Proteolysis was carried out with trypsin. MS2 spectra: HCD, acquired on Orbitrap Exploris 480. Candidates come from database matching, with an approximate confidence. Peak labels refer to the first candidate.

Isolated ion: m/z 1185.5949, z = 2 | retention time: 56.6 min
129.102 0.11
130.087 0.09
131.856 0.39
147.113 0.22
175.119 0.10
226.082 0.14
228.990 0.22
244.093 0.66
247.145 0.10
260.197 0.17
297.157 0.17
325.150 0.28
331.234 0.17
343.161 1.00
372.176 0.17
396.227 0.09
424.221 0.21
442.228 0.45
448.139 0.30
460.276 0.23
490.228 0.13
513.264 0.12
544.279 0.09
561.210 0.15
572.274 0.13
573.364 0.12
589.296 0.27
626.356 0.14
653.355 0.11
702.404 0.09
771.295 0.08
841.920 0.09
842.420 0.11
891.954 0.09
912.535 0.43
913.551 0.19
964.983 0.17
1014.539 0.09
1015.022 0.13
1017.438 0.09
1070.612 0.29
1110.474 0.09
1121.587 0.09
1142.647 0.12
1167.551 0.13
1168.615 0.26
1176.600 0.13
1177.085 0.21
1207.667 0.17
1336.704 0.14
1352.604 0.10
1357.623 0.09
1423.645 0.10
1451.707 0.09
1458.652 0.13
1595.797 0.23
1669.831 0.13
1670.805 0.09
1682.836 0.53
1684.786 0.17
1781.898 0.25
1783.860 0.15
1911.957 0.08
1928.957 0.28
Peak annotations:
mz,ion
147.11,y1 +K
260.20,y2 +I
331.23,y3 +A
460.28,y4 +E
573.36,y5 +I
702.40,y6 +E
912.54,y8 +PI
1070.61,y10 +GT
1207.67,y11 +H
1336.70,y12 +E
1595.80,y15 +GSD
1682.84,y16 +S
841.92,y16++
1781.90,y17 +V
1928.96,y18 +F
964.98,y18++
244.09,b2 +EN
343.16,b3 +V
442.23,b4 +V
589.30,b5 +F
1458.65,b14
129.10,y1-H2O
130.09,y1-NH3
1911.96,y18-NH3
226.08,b2-H2O
325.15,b3-H2O
424.22,b4-H2O
572.27,b5-NH3
1017.44,b10-NH3
1176.60,precursor-H2O++
1177.09,precursor-NH3++
247.15,int VF
372.18,int EIE
653.36,int PIEIEA
842.42,y16++ M+1
Sequence: ENVVFVSGSDEHGTPIEIEAIK
Confidence in the match: 0.99
Elemental formula: C104H164N26O37
Theoretical neutral mass: 2369.1751 Da
Explained intensity: 66%
Bonds covered: 16 of 21
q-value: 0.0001
Observed mass: 2369.175 Da